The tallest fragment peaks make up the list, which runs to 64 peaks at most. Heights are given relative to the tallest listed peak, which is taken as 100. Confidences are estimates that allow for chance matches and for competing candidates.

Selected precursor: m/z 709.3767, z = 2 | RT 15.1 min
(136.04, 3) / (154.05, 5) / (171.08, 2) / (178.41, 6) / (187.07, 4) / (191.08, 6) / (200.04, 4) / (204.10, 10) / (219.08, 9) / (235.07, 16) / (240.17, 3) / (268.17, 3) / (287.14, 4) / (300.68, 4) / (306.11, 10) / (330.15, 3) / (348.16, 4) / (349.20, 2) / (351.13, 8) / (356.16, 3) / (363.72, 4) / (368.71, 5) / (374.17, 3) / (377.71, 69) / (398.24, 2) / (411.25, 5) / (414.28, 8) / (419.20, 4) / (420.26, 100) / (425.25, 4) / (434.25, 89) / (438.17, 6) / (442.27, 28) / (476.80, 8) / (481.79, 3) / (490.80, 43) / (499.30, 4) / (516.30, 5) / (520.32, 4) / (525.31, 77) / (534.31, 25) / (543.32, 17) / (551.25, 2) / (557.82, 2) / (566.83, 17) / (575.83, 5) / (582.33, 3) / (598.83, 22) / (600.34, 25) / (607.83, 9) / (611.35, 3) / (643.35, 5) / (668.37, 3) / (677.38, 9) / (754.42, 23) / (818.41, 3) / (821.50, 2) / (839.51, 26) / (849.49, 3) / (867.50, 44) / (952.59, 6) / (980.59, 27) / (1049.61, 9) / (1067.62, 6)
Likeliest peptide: [+304.2071]-HTGPGILSM[+15.9949]AN, probability 0.70; or [+304.2071]-HTGPGLLSM[+15.9949]AN, probability 0.25
Mass alone cannot separate the I and L versions.
Peak labels, assuming the first: 187.07 y2-NH3+ | 191.08 int. M[+15.9949]A-CO | 204.10 y2+ | 219.08 int. M[+15.9949]A | 235.07 int. SM[+15.9949] | 268.17 int. PGI | 287.14 y3-CH4SO+ | 306.11 int. SM[+15.9949]A | 330.15 int. LSM[+15.9949]-H2O | 348.16 int. LSM[+15.9949] | 351.13 y3+ | 368.71 b5-H2O++ | 374.17 y4-CH4SO+ | 377.71 b5++ | 414.28 a1+ | 419.20 int. LSM[+15.9949]A | 425.25 b6-H2O++ | 434.25 b6++ | 438.17 y4+ | 442.27 b1+ | 481.79 b7-H2O++ | 490.80 b7++ | 525.31 b2-H2O+ | 534.31 b8++ | 543.32 b2+ | 551.25 y5+ | 582.33 b3-H2O+ | 598.83 b9-H2O++ | 600.34 b3+ | 607.83 b9++ | 643.35 b10++ | 677.38 precursor-CH4SO++ | 754.42 b5+ | 818.41 y8+ | 839.51 a6+ | 849.49 b6-H2O+ | 867.50 b6+ | 952.59 a7+ | 980.59 b7+ | 1049.61 b8-H2O+ | 1067.62 b8+

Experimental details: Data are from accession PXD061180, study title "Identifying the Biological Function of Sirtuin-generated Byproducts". Material from Homo sapiens was analysed. Conditions of this sample: strain: HCT116; material: cell lysate; extract: soluble fraction after 48-58 °C heat gradient; multiplexed treatments: water control, O-acetyl-ADP-ribose, ADP-ribose, nicotinamide, NAD, AMP (1 mM each). The enzyme used for digestion was trypsin. The peptide ions were fragmented by HCD; the mass spectrometer was Orbitrap Fusion Lumos.